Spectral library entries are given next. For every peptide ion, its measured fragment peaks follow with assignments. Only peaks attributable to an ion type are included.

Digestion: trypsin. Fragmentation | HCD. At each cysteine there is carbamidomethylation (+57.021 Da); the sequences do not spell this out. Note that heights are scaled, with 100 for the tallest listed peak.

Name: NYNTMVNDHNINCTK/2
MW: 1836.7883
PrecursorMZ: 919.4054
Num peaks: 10
250.12 100 a2
278.11 60 b2
408.19 25 y3
475.20 18 b4-18
522.24 44 y4
635.31 29 y5
749.35 23 y6
1115.50 53 y9
1214.56 44 y10
1345.60 36 y11
ID confidence: very high, 99%